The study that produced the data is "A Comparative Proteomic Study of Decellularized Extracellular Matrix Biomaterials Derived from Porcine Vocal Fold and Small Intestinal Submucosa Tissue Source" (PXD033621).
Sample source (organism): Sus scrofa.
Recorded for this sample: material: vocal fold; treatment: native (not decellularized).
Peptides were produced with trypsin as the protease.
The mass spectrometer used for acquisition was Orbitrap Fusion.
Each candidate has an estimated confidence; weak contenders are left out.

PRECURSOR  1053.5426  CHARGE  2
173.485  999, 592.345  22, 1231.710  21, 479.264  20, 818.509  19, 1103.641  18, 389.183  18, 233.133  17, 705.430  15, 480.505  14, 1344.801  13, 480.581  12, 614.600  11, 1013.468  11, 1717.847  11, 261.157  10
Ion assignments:
261.16	y2
479.26	y4
592.35	y5
705.43	y6
818.51	y7
1103.64	y10
1231.71	y11
1344.80	y12
389.18	b3
233.13	a2
Proposed peptides:
1) M[Oxidation]LQEDELQDAVLLLFANK [very likely]
Modified residues: oxidation on M1 | Molecular formula: C93H152N22O31S | Cleavages seen: 9 of 17 | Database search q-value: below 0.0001 | From protein: ADP-ribosylation factor (ARF4, A0A287A1M9) | Location: 120-137 | Taxon: Sus scrofa | Measured neutral mass: 2105.071 Da | Residues whose order the peaks leave open: M1-Q3, E4-E6, D9-V11, F15-A16, N17-K18